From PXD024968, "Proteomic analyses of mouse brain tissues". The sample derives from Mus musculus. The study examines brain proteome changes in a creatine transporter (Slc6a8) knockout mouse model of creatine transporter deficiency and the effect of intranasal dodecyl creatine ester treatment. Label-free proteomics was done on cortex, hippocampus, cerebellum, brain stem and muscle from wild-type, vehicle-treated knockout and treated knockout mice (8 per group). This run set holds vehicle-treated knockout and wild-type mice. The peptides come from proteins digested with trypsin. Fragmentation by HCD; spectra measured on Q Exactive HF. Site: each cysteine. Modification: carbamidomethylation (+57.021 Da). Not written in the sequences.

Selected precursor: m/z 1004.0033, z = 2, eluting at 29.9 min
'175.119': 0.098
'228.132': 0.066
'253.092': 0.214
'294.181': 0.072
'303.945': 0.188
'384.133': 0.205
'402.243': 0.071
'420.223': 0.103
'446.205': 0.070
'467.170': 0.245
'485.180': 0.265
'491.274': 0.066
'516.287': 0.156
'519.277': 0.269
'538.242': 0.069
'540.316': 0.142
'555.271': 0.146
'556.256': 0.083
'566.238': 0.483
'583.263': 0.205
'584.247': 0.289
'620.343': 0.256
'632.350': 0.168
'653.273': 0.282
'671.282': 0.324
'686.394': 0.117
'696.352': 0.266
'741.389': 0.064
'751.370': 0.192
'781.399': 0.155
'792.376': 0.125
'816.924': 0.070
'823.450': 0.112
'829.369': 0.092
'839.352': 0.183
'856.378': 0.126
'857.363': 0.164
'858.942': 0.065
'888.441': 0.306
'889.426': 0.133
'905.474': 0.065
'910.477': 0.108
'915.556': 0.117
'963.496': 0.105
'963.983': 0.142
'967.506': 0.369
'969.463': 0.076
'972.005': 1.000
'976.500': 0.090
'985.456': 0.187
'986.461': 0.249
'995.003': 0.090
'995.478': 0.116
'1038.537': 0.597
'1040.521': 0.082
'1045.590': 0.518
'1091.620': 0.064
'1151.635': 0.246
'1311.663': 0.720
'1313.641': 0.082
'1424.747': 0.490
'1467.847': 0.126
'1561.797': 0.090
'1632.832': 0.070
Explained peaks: 175.12 (y1) | 228.13 (b2) | 402.24 (y4) | 446.21 (b4) | 516.29 (y5) | 555.27 (a5) | 566.24 (b5-NH3) | 583.26 (b5) | 632.35 (b6-CH4SO) | 686.39 (y7) | 696.35 (b6) | 781.40 (y15++) | 792.38 (b7-CH4SO) | 816.92 (y16++) | 823.45 (y8) | 839.35 (b7-NH3) | 856.38 (b7) | 910.48 (y9) | 967.51 (y10) | 969.46 (b8) | 972.01 (prec-CH4SO++) | 976.50 (b9-CH4SO) | 995.00 (prec-H2O++) | 995.48 (prec-NH3++) | 1038.54 (y11) | 1151.64 (y12) | 1311.66 (y13) | 1424.75 (y14) | 1561.80 (y15) | 1632.83 (y16)
Assignment: INM[+15.9949]AHLCIAGSHAVNGVAR
Assignment confidence: 99%
Modified residues: oxidation on M3 | Chemical formula: C83H139N29O25S2 | Monoisotopic mass: 2005.9938 Da | Matched intensity: 53% | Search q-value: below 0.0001 | Order not fixed by the main ion series: I1-N2, A13-V14, G16-A18